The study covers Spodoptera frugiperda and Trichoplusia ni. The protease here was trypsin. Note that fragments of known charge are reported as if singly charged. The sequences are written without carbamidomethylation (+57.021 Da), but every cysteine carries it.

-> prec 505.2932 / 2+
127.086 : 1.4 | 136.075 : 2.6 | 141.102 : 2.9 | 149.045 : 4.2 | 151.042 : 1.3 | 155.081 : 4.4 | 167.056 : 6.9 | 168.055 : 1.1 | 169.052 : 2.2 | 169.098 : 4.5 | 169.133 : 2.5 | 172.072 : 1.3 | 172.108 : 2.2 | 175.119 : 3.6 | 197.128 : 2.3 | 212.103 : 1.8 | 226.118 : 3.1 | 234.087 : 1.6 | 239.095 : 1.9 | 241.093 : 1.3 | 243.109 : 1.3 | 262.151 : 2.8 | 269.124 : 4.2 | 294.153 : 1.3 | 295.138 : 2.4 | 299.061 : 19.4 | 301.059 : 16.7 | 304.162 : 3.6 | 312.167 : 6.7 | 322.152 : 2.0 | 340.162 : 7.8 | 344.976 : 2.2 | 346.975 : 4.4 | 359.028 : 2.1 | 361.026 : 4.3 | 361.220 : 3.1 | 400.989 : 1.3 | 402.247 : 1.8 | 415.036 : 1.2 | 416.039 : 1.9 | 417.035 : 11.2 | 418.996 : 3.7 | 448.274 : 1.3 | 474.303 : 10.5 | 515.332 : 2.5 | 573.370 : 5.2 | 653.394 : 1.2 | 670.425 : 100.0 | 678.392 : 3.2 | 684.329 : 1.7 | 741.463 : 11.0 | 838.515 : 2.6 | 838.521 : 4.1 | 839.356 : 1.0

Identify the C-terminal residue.
Arginine, i.e. R.

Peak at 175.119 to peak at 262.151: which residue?
The spacing of 87.032 matches serine (S), whose residue mass is 87.032.

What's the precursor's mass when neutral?
M = (m/z − 1.00728) × 2 = 1008.572 Da.

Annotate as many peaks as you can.
175.119 = y_1+ +R; 262.151 = y_2+ +S; 361.220 = y_3+ +V; 474.303 = y_4+ +L; 573.370 = y_5+ +V; 670.425 = y_6+ +P; 741.463 = y_7+ +A; 838.515 = y_8+ +P; 448.274 = y_9++ +G; 172.072 = b_3+ +GGG; 269.124 = b_4+ +P; 340.162 = b_5+ +A; 653.394 = y_6-NH3+; 322.152 = b_5-H2O+; 312.167 = a_5+; 127.086 = internal GP-CO; 141.102 = internal PA-CO; 155.081 = internal GP; 169.098 = internal PA; 169.133 = internal PV-CO; 197.128 = internal PV; 212.103 = internal GGP; 226.118 = internal GPA

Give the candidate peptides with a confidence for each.
GGGPAPVLVSR (confidence 0.99)

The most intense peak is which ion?
m/z 670.425 = y_6+; the last 6 residues (PVLVSR), charge 1+.

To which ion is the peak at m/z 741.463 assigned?
The ion y_7+ accounts for m/z 741.463: the last 7 residues (APVLVSR), charge 1+.

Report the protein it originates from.
protein-tyrosine-phosphatase (LOC113498538, A0A7E5W1I4, Trichoplusia ni), residues 477 to 487.

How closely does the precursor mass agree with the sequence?
Compared with the calculated m/z (505.2931), the error amounts to +0.2 ppm.